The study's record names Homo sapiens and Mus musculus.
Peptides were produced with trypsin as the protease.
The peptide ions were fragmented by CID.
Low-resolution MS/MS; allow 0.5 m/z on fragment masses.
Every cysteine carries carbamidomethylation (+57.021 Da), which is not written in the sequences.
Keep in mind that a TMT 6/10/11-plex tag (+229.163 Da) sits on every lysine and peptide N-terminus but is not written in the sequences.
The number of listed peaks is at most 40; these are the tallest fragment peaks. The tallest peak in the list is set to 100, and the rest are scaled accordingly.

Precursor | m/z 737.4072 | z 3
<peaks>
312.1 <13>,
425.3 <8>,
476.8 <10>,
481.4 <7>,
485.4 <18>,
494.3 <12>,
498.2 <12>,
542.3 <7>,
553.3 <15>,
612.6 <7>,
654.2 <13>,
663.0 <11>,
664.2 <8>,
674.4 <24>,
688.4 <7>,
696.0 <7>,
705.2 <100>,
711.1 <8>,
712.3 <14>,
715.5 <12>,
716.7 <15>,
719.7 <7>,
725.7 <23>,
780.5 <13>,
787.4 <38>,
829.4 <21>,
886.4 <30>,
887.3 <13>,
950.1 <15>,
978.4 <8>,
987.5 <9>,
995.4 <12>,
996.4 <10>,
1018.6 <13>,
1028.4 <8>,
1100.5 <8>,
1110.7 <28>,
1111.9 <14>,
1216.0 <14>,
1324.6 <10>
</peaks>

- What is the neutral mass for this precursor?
  2209.200 Da, i.e. (m/z − 1.00728) × 3.

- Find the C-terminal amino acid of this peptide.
  The residue is arginine (R).

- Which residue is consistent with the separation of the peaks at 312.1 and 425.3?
  Subtraction gives 113.2, which matches the residue mass of leucine or isoleucine (L/I) (113.1).

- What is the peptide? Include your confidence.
  TATNGLVTLDNTNLQIHR (99%)

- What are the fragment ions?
  b6 at 787.4; b7 at 886.4; y9 at 1110.7; b5 at 674.4; b14²⁺ at 829.4; y4 at 553.3; b16²⁺ at 950.1; y12²⁺ at 712.3; y9 M+1 at 1111.9; y2 at 312.1; y6 at 780.5; b7 M+1 at 887.3; b17²⁺ at 1018.6; y8 at 995.4; y8²⁺ at 498.2; b8²⁺ at 494.3; y11²⁺ at 663.0; y8 M+1 at 996.4; y11 at 1324.6; b8 at 987.5; y3 at 425.3; b9 at 1100.5; y8-NH3 at 978.4; y10²⁺ at 612.6